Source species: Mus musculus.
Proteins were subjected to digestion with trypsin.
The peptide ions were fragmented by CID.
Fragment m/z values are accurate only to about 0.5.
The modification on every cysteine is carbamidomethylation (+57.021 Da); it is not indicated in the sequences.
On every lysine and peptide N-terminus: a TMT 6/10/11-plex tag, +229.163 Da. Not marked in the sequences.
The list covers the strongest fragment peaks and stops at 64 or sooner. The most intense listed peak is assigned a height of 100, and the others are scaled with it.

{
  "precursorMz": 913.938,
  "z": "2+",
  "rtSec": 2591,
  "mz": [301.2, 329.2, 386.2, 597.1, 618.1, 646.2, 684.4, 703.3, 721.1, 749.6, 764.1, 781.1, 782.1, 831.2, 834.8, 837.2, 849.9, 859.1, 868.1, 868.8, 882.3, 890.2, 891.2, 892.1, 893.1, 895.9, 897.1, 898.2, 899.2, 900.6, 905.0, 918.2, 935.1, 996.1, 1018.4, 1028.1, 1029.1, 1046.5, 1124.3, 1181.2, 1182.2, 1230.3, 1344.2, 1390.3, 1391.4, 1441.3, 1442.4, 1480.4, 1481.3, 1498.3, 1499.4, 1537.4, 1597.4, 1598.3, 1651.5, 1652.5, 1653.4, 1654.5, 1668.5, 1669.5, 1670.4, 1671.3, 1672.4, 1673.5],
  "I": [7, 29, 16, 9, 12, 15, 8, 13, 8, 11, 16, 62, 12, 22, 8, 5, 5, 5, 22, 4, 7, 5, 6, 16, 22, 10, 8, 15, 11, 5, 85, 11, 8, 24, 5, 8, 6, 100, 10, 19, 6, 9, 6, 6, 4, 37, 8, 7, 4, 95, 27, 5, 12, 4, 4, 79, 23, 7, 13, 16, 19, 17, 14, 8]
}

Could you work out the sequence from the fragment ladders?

With m/z 913.938 and charge 2+, the precursor has a neutral mass of 1825.861 Da.

Series: y; read from: C-terminus; start: water plus a proton (19.018):
y 597.1: +578.1 = a stretch of undetermined residues
y 781.1: +184.0 = a gap consistent with A + L/I, or P + S
y 996.1: +215.0 = a gap consistent with N + T, or Q + S
y 1124.3: +128.2 = Q
y 1181.2: +56.9 = G
y 1344.2: +163.0 = Y
y 1441.3: +97.1 = P
y 1498.3: +57.0 = G
Final y -> MH+: 328.6 = V with the terminal +229.16

Start at 1.007 (a proton) and follow the b series from the N-terminus:
b1 329.2: +328.2 = V with the terminal +229.16
b2 386.2: +57.0 = G
b4 646.2: +260.0 = a gap consistent with E + M, or F + L/I, or L/I + M(+15.99), or P + Y
b5 703.3: +57.1 = G
b6 831.2: +127.9 = Q
b7 918.2: +87.0 = S
b8 1046.5: +128.3 = Q
b10 1230.3: +183.8 = a gap consistent with A + L/I, or P + S
b11 1390.3: +160.0 = C(+57.02)
b12 1537.4: +147.1 = F
b13 1652.5: +115.1 = D
Between the last b ion and the whole peptide (MH+ - H2O): 156.4 = R

So far the sequence reads VGPYGQSQ[gap 183.8]CFDR, with masses in place of the unread parts.

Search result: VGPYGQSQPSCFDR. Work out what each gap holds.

PS weighs 184.085, for the gap of 183.8.
The whole peptide comes to 1825.862 Da, against 1825.861 measured.

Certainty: near certain, 99%
Peak annotations:
* 301.2 = a1+
* 329.2 = b1+
* 386.2 = b2+
* 597.1 = y4+
* 618.1 = a4+
* 646.2 = b4+
* 703.3 = b5+
* 721.1 = y12++
* 749.6 = y13++
* 764.1 = y6-NH3+
* 781.1 = y6+
* 782.1 = y6+ isotope
* 831.2 = b6+
* 890.2 = a7+
* 891.2 = y7-H2O+
* 892.1 = y7-NH3+
* 905.0 = p-H2O++
* 918.2 = b7+
* 996.1 = y8+
* 1018.4 = a8+
* 1046.5 = b8+
* 1124.3 = y9+
* 1181.2 = y10+
* 1182.2 = y10+ isotope
* 1230.3 = b10+
* 1344.2 = y11+
* 1390.3 = b11+
* 1391.4 = b11+ isotope
* 1441.3 = y12+
* 1442.4 = y12+ isotope
* 1480.4 = y13-H2O+
* 1498.3 = y13+
* 1499.4 = y13+ isotope
* 1537.4 = b12+
* 1652.5 = b13+
* 1653.4 = b13+ isotope